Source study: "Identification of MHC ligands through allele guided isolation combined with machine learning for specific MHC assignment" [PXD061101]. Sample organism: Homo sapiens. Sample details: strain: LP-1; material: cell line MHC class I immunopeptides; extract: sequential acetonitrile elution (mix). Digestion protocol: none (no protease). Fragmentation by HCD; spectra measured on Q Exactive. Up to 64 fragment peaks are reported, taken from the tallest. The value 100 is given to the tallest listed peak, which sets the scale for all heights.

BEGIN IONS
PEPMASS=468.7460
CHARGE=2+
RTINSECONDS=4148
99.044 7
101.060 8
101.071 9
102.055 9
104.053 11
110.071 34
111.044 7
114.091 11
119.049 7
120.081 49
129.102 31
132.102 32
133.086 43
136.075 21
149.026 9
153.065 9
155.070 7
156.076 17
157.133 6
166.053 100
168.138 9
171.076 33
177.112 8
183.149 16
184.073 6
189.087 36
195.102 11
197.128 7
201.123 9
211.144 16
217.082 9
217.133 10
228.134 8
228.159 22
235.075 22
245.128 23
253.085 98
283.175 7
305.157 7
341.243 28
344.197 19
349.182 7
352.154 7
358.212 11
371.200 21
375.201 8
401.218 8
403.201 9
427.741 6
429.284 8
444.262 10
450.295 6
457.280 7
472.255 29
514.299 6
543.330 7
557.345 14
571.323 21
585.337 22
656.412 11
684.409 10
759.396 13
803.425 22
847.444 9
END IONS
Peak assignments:
102.055	y1-CH4SO
104.053	immonium M
120.081	immonium F
166.053	y1
183.149	a2
189.087	y2-CH4SO
211.144	b2
228.134	VGA internal
235.075	y2-H2O
253.085	y2
344.197	PFV internal
352.154	y3
358.212	b3
375.201	FVGA internal
401.218	PFVG internal
429.284	a4
457.280	b4
472.255	PFVGA internal
514.299	b5
557.345	a6
571.323	PFVGAV internal
585.337	b6
656.412	a7
684.409	b7
First choice: LPFVGAVSM[Oxidation] (99%)
Formula: C43H69N9O12S
Monoisotopic mass: 935.4786 Da
Precursor error: -1.3 ppm
Intensity explained: 49%
Bond coverage: 7 of 8
From protein: Extended synaptotagmin-1 (ESYT1, Q9BSJ8)
Location: 254-262
Precursor neutral mass: 935.477 Da